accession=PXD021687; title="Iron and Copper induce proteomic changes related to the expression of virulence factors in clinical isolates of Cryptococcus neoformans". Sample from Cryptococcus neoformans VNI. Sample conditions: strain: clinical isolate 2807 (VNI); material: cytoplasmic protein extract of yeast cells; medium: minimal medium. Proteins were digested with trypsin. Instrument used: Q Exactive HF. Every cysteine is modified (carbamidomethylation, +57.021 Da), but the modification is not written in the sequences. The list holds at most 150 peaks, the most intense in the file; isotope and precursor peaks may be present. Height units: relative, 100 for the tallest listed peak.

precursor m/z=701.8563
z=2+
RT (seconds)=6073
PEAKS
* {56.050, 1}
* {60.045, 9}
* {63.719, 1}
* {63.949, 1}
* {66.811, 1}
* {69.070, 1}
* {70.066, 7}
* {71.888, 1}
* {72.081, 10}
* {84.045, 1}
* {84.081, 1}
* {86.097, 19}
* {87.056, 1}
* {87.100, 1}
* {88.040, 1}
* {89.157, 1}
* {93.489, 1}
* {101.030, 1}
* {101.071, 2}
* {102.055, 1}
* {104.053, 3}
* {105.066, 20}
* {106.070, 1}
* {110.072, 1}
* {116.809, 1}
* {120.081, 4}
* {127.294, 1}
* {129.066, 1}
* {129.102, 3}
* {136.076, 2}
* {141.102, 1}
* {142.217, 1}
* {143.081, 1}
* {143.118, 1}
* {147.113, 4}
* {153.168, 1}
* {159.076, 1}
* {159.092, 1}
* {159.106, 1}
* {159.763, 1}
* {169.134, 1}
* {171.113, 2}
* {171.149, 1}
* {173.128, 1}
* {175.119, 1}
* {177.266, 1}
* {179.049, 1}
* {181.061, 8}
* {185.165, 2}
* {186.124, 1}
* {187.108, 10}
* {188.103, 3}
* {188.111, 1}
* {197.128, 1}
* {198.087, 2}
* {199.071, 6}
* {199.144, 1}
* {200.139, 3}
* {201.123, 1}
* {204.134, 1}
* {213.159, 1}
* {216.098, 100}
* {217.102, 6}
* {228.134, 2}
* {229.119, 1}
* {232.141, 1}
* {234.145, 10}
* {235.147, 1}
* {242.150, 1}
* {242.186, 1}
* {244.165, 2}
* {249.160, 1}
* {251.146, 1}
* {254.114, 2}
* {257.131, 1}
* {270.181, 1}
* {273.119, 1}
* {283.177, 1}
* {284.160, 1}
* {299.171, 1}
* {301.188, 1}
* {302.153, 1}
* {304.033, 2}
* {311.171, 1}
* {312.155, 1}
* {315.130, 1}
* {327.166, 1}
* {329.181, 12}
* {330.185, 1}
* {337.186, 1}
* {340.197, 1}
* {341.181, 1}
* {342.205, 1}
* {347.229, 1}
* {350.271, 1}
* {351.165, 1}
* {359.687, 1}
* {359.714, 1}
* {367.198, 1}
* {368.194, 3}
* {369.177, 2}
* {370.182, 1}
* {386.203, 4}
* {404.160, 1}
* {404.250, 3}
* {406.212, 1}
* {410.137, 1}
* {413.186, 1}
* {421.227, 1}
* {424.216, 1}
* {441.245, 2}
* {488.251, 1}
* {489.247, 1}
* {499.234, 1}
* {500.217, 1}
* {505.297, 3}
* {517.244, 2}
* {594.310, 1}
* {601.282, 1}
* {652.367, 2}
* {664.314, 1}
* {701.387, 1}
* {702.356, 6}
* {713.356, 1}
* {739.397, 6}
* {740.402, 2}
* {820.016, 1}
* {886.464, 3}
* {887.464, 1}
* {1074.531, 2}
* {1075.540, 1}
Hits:
* SQIGMFSFTGISK 99%
Mods: none | Elemental formula: C63H99N15O19S | Precursor error: +1.3 ppm | Bonds covered: 11 of 12 | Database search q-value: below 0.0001 | From protein: Aspartate aminotransferase (CNAG_06026, J9W2B5) | Protein positions: 350-362 | Residues the ladder does not order: S1-Q2
Identified fragments:
a1+	60.045
Q-NH3 immonium	84.045
K-NH3 immonium	84.081
L/I immonium	86.097
L/I immonium iso1	87.100
Q immonium	101.071
M immonium	104.053
F immonium	120.081
y1-H2O+	129.102
internal IG-CO	143.118
y1+	147.113
internal TG	159.076
internal IG	171.113
internal IS-CO	173.128
a2+	188.103
b2-H2O+	198.087
b2-NH3+	199.071
internal IS	201.123
b2+	216.098
b2+ iso1	217.102
y2+	234.145
y2+ iso1	235.147
internal QI	242.150
internal QIG	299.171
a3+	301.188
internal IGM	302.153
b3-H2O+	311.171
b3-NH3+	312.155
b3+	329.181
b3+ iso1	330.185
y3+	347.229
b4-H2O+	368.194
b4-NH3+	369.177
b4-NH3+ iso1	370.182
b4+	386.203
y4+	404.250
a5+	489.247
b5-H2O+	499.234
b5-NH3+	500.217
y5+	505.297
b5+	517.244
y11++	594.310
y6+	652.367
b6+	664.314
y7+	739.397
y7+ iso1	740.402
y8+	886.464
y8+ iso1	887.464
y10+	1074.531
y10+ iso1	1075.540